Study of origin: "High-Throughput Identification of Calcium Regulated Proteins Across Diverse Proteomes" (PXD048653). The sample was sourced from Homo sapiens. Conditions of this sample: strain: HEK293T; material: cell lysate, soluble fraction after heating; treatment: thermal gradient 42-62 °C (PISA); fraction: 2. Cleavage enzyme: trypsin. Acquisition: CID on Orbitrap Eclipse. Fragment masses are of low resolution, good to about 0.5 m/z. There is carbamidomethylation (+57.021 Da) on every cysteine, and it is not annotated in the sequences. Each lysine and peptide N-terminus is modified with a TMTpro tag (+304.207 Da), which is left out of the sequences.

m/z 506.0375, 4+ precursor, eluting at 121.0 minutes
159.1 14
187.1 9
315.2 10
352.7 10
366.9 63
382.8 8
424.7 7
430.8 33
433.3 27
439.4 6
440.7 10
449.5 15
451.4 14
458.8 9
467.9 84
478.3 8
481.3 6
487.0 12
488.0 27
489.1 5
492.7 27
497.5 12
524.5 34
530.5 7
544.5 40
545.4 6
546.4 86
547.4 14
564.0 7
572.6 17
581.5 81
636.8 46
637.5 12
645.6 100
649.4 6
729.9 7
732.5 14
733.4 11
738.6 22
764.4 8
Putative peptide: QIWQNLGLDDT[Dehydrated]K
Confidence: 50%
Also possible: QIWQNLGLDD[Dehydrated]TK (25%); QIWQNLGLD[Dehydrated]DTK (15%)
These differ only in where the modification sits.
Protein: Alanine--tRNA ligase, cytoplasmic (AARS1, P49588)
Organism: Homo sapiens
Peak assignments, assuming the first:
159.1 14 Imm-W
187.1 9 ?
315.2 10 ?
352.7 10 ?
366.9 63 ?
382.8 8 y4++
424.7 7 ?
430.8 33 ?
433.3 27 b1
439.4 6 y5++
440.7 10 ?
449.5 15 ?
451.4 14 y1
458.8 9 ?
467.9 84 y6++
478.3 8 ?
481.3 6 ?
487.0 12 ?
488.0 27 b5++
489.1 5 ?
492.7 27 ?
497.5 12 ?
524.5 34 y7++
530.5 7 ?
544.5 40 b6++
545.4 6 ?
546.4 86 b2
547.4 14 b2 M+1
564.0 7 b7-H2O++
572.6 17 ?
581.5 81 y8++
636.8 46 ?
637.5 12 ?
645.6 100 y9++
649.4 6 y3
729.9 7 ?
732.5 14 b3
733.4 11 ?
738.6 22 y10++
764.4 8 y4